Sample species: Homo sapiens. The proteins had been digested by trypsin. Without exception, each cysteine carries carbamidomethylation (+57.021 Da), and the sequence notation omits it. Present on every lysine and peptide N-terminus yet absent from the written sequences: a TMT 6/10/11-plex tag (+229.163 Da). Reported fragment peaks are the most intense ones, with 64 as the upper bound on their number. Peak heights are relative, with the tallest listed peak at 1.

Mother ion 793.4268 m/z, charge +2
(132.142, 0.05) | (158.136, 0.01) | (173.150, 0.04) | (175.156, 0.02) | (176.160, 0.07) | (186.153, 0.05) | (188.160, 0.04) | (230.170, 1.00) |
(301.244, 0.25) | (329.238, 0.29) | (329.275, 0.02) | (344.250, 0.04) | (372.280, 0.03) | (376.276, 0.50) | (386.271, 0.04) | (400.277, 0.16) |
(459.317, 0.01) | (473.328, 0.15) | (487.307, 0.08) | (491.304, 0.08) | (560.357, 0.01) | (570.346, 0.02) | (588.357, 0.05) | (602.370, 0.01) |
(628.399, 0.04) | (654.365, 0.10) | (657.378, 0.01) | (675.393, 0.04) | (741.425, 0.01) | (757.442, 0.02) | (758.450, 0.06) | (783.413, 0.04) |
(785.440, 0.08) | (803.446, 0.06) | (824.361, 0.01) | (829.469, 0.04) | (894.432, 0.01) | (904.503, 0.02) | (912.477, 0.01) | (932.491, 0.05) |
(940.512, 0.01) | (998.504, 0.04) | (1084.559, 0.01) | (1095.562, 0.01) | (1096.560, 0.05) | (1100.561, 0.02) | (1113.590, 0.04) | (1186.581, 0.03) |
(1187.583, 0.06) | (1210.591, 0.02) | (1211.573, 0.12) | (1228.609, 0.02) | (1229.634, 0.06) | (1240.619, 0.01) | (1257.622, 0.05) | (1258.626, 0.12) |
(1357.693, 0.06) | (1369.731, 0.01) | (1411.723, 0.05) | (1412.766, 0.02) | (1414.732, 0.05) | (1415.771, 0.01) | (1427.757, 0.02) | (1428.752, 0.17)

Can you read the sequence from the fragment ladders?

In neutral form, the 2+ precursor at m/z 793.4268 has a mass of 1584.839 Da.

y ladder (C-terminus first), start = water + proton (19.018):
y1 376.276: +357.258 = K(+229.16)
y2 491.304: +115.028 = D
y3 654.365: +163.061 = Y
y4 783.413: +129.048 = E
y6 998.504: +215.091 = perhaps N + T, or Q + S (order unknown)
y8 1186.581: +188.077 = perhaps G + M, or S + T (order unknown)
y9 1257.622: +71.041 = A
Gap from the last y ion to MH+: 328.22 = V with the terminal +229.16

b series, read from the N-terminus, beginning at a proton (1.007):
b1 329.238: +328.231 = V with the terminal +229.16
b2 400.277: +71.039 = A
b3 487.307: +87.030 = S
b4 588.357: +101.050 = T
b5 675.393: +87.036 = S
b6 803.446: +128.053 = Q
b7 932.491: +129.045 = E
b8 1095.562: +163.071 = Y
b9 1210.591: +115.029 = D
Delta mass, final b ion to full peptide (MH+ minus water): 357.24 = K(+229.16)

The matched sequence, VASTSQEYDK, has a theoretical mass of 1584.840 Da.

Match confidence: 99%
Matched peaks: cleaved tag (230.170) | y1 (376.276) | b1 (329.238) | a1 (301.244) | b2 (400.277) | y3 (654.365) | b3 (487.307) | y2 (491.304) | b6-H2O (785.440) | b6 (803.446) | b7 (932.491) | b4 (588.357) | y9 (1257.622) | y6 (998.504) | b5 (675.393) | y4 (783.413) | a2 (372.280) | y8 (1186.581) | b9 (1210.591) | b4-H2O (570.346) | b8 (1095.562) | b5-H2O (657.378) | a3 (459.317) | y5-NH3 (894.432)